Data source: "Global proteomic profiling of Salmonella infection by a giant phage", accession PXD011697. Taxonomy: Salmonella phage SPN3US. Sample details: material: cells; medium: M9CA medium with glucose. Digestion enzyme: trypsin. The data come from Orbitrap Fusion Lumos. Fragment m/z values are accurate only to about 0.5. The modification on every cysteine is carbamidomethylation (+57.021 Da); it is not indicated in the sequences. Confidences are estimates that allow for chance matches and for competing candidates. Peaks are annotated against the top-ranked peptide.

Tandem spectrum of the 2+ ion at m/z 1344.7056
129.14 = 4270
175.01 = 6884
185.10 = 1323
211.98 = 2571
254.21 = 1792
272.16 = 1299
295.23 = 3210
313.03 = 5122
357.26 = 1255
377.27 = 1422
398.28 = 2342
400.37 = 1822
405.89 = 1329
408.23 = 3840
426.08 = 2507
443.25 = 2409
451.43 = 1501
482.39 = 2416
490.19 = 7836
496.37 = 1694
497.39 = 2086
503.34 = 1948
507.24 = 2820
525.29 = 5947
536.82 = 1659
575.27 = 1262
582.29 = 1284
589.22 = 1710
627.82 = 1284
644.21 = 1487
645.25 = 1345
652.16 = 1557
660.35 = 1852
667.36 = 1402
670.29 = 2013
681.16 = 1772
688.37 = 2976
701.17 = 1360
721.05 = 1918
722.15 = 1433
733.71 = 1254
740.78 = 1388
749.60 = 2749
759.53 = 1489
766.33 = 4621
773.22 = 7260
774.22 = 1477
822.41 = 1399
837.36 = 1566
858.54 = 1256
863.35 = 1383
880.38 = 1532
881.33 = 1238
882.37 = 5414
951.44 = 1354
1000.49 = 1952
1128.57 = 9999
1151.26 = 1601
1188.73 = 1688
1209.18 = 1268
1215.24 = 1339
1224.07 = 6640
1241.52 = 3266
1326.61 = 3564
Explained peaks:
  503.34 y4
  773.22 y6
  1128.57 y9
  1241.52 y10
  880.38 y15++
  1224.07 y22++
  667.36 b7
  766.33 b8
  1000.49 b10
  129.14 y1-H2O
  1215.24 b22++ or y22-H2O++
  774.22 y6 M+1
Top hit: LKPGGTLVYATCSVLPEENRDQIK
Confidence: good
Chemical formula: C117H194N32O38S; Mass error: +0.5 ppm; Matched intensity: 28%; Backbone bonds with an ion: 9 of 23; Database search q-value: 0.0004